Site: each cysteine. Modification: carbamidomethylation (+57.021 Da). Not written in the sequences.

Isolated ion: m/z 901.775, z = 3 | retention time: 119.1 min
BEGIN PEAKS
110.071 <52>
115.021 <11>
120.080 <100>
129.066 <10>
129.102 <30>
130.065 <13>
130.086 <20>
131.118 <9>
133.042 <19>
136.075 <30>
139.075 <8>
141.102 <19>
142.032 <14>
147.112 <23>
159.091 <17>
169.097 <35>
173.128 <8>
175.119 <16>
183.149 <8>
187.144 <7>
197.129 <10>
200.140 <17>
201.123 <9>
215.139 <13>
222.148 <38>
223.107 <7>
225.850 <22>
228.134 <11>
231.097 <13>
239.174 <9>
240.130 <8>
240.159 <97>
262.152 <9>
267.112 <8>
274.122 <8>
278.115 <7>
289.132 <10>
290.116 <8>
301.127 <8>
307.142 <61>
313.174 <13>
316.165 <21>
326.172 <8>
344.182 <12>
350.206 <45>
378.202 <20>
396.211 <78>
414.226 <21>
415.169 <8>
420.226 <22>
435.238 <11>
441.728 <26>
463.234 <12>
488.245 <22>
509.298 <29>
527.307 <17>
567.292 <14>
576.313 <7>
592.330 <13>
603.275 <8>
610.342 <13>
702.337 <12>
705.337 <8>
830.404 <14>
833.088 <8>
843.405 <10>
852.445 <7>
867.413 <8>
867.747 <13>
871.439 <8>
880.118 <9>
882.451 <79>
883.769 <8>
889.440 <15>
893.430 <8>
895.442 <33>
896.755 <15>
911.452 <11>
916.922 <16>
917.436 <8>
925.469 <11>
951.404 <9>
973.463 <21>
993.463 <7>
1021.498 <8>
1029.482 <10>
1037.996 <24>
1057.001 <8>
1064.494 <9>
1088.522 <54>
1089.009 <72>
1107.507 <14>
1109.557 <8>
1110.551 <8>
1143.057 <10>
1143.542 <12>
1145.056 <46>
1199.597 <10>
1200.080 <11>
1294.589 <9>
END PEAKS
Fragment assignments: y1 +K at 147.11; y2 +C at 307.14; y3 +L at 420.23; y4 +F at 567.29; y7 +PAF at 882.45; y7²⁺ at 441.73; y13²⁺ at 843.41; y14²⁺ +M[Oxidation] at 916.92; y15²⁺ +L at 973.46; y16²⁺ +E at 1038.00; y17²⁺ +T at 1088.52; y18²⁺ +L at 1145.06; b14²⁺ at 911.45; y1-H2O at 129.10; y1-NH3 at 130.09; y2-H2O at 289.13; y2-NH3 at 290.12; y16-NH3²⁺ at 1029.48; y19-H2O²⁺ at 1200.08; int(PAF) at 316.17; int(LTE-H2O) at 326.17; int(LTE) at 344.18; int(HYN) at 415.17; int(PAFF) at 463.23; int(YNIP) at 488.25; int(PAFFL) at 576.31; imm. H at 110.07; imm. F at 120.08; imm. C(cam) at 133.04; imm. Y at 136.08
First choice: R[Deamidated]EKLTELM[Oxidation]FEHYNIPAFFLCK
Confidence: tentative
Not ruled out: REKLTELM[Oxidation]FEHYNIPAFFLCK picked at isotope +1 (doubtful)
Measured neutral mass: 2702.303 Da

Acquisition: Sample organism: Homo sapiens. For digestion, trypsin was used. The instrument in this experiment was Q Exactive; ions were fragmented by HCD.